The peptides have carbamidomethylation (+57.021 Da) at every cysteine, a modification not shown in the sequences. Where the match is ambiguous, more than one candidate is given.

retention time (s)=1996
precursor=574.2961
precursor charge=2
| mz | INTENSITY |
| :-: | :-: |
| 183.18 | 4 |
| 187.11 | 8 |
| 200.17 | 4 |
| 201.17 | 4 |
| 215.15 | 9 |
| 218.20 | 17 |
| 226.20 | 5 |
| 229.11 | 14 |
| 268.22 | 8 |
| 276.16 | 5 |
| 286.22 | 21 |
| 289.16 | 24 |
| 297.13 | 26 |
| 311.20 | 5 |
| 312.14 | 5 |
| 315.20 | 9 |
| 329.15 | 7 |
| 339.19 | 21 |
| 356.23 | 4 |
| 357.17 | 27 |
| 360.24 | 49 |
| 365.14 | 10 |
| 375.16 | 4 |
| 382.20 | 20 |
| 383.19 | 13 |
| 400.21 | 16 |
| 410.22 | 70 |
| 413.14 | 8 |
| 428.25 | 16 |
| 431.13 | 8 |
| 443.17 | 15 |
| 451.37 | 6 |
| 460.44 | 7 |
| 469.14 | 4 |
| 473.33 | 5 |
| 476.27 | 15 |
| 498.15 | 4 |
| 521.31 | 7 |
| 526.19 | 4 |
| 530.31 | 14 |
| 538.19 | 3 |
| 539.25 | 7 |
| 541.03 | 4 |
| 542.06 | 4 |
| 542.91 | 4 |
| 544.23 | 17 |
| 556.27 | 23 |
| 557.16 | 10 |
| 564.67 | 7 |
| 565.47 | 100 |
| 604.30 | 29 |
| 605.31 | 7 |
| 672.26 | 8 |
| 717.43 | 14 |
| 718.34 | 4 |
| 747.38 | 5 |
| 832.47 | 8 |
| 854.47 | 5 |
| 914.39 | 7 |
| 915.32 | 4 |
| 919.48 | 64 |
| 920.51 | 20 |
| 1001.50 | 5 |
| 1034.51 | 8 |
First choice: LDSDIQTVEK
Estimated confidence: 99%
PTMs: none; Molecular formula: C48H82N12O20; Calculated mass: 1146.5768 Da; Error: +0.7 ppm; Matched intensity: 43%; Source protein: Ribonuclease 3 (rnc, P0A7Y2); Neutral mass: 1146.578 Da; Residues the ladder does not order: none
Annotated peaks:
parent-H2O^2 565.47
y8 919.48
y5 604.30
y3-H2O 357.17
y8+i 920.51
b5 544.23
y4 476.27
y6 717.43
b2 229.11
b4-H2O 413.14
y9 1034.51
b4 431.13
y7 832.47
b6 672.26
y8^2 460.44
y5+i 605.31
b8-H2O 854.47
y2 276.16
b9 1001.50
a2 201.17
b5-H2O 526.19
y3 375.16
y6+i 718.34

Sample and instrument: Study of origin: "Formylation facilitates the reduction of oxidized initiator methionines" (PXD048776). Species: Escherichia coli. Sample details: method: C18 nanoLC, Orbitrap Fusion Lumos, positive mode, DDA CID. enzyme=trypsin. Spectra were acquired by CID fragmentation. The fragment scans are low resolution (about ±0.5 m/z).